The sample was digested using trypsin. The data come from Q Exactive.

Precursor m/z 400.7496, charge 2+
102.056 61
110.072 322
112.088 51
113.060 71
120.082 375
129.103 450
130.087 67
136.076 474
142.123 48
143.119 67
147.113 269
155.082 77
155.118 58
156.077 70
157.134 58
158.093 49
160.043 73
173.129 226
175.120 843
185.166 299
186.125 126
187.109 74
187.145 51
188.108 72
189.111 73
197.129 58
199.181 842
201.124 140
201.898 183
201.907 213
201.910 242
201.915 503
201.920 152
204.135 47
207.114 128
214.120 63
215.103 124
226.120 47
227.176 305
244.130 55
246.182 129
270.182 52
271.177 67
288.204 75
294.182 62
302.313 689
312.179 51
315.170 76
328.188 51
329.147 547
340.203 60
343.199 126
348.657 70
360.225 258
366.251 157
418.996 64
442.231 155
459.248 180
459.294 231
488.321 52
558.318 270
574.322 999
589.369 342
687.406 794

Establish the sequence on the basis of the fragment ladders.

The neutral mass of the precursor (m/z 400.7496, 2+) is 799.485 Da.

y series (read from the C-terminus; start 19.018, water plus a proton):
y1 147.113: +128.095 = K
y2 246.182: +99.069 = V
y3 360.225: +114.043 = N
y4 459.294: +99.069 = V
y5 574.322: +115.028 = D
y6 687.406: +113.084 = L/I
Gap from the last y ion to MH+: 113.09 = L/I

So the match is ILDVNVK, and its mass works out to 799.480 Da. The steps do not tell L from I, so the letters chosen there are not shown by the ladders.

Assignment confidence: 0.99
Fragment annotation:
mz,ion
147.11,y1
246.18,y2
360.23,y3
459.29,y4
574.32,y5
687.41,y6
227.18,b2
129.10,y1-H2O
130.09,y1-NH3
343.20,y3-NH3
199.18,a2
328.19,int LDV
329.15,int DVN
442.23,int LDVN